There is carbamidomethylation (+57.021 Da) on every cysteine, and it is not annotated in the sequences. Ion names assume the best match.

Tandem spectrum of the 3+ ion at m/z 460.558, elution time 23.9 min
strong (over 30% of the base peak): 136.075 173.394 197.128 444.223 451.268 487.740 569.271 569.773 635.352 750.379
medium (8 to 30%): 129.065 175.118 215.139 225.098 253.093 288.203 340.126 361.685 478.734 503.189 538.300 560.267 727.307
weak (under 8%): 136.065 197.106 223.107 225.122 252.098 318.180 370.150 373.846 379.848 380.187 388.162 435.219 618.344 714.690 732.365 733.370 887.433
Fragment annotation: 136.075: imm. Y | 175.118: y1 | 215.139: a2 | 225.098: internal SH | 225.122: b2-H2O | 253.093: internal HD | 288.203: y2 | 318.180: y5++ | 340.126: internal SHD | 370.150: internal YSH-H2O | 379.848: y9+++ | 388.162: internal YSH | 435.219: y7-H2O++ | 444.223: y7++ | 451.268: y3 | 478.734: y8-H2O++ | 487.740: y8++ | 503.189: internal YSHD | 538.300: y4 | 560.267: y9-H2O++ | 569.271: y9++ | 569.773: y9++ 13C | 635.352: y5 | 727.307: b6-H2O | 732.365: y6-H2O | 750.379: y6 | 887.433: y7
Peptide call: EIYSHDPSYIR
Probability: 99%
PTMs: none; Explained intensity: 81%; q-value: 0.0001; Source protein: Leucine--tRNA ligase (leuS, A0A0D8FV22); Protein positions: 133-143; Species: Ferrimicrobium acidiphilum; Observed mass: 1378.652 Da; Order taken from the database: E1-I2

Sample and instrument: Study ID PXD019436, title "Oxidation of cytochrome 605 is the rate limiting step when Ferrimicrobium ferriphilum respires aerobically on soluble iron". This sample is of Ferrimicrobium acidiphilum DSM 19497 origin. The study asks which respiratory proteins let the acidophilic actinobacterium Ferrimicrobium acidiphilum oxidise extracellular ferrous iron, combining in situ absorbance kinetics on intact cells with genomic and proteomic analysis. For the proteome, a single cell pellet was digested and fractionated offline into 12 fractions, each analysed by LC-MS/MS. The sample: run type: fraction series; strain: DSM 19497; material: cells; fraction: basic reverse phase fraction 05. Protease used: trypsin. Acquisition: HCD on Orbitrap Fusion.